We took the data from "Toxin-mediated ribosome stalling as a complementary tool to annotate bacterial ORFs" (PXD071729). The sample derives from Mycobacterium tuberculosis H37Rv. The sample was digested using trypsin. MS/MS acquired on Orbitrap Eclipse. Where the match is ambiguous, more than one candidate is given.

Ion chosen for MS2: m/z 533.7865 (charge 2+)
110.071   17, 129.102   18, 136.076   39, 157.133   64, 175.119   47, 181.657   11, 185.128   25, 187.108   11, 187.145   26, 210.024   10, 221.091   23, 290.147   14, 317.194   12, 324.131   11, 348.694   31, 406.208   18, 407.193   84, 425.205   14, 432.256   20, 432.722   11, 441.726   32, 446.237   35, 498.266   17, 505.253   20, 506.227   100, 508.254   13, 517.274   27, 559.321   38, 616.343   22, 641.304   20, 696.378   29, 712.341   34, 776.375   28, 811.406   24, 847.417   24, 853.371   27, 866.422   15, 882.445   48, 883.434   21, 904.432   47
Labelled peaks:
ion	m/z
y1	175.119
y3	317.194
y4	446.237
y5	559.321
y6	696.378
y6++	348.694
y7	811.406
y7++	406.208
y8	882.445
y8++	441.726
y9++	498.266
b2	185.128
b5	508.254
y8-H2O++	432.722
a2	157.133
int. ADH	324.131
imm H	110.071
Assignment: ALADHIEAAR (confidence 0.99)
Mods: none
Precursor mass error: +1.6 ppm
Cleavages seen: 8 of 9
Source protein: Carboxylic acid reductase (car, Q50631)
Residues: 711-720
Protein's organism: Mycobacterium tuberculosis
Neutral mass: 1065.558 Da
Residues the ladder does not order: none
Another precursor seems to contribute: YGAC(cam)VNVER (2+), giving b2 221.091, y4 517.274, y5 616.343, y6 776.375, y7 847.417, y8 904.432